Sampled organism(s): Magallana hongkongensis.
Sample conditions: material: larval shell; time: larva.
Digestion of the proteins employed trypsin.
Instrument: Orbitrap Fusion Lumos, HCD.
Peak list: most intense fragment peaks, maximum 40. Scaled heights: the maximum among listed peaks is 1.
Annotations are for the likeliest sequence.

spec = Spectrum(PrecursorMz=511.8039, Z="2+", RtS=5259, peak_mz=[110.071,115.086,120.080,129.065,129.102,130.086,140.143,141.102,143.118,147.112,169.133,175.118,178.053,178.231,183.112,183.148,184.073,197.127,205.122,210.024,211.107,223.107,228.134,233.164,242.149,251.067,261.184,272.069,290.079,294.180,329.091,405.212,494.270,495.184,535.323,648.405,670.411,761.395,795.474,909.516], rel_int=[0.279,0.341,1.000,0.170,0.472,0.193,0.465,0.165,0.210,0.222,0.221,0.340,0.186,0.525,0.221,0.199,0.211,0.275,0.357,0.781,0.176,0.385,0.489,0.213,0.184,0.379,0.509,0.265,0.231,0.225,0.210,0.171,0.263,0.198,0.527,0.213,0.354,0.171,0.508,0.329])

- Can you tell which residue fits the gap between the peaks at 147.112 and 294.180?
  Gap 147.068: phenylalanine (F), residue mass 147.068.

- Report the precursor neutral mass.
  It comes to 1021.593 Da, via (m/z − 1.00728) × 2.

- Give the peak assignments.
  147.112: y1 +K | 294.180: y2 +F | 535.323: y4 +LQ | 648.405: y5 +I | 795.474: y6 +F | 909.516: y7 +N | 228.134: b2 +IN | 129.102: y1-H2O | 130.086: y1-NH3 | 405.212: y3-NH3 | 211.107: b2-NH3 | 120.080: F immonium

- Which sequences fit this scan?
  {"INFILQFK": 0.99}

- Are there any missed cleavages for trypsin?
  Zero.

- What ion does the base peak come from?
  m/z 120.080 represents F immonium, namely the immonium ion of phenylalanine.

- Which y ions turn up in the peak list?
  y1, y2, y4, y5, y6 and y7.

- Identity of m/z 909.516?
  It is y7 at m/z 909.516: the last 7 residues (NFILQFK), charge 1+.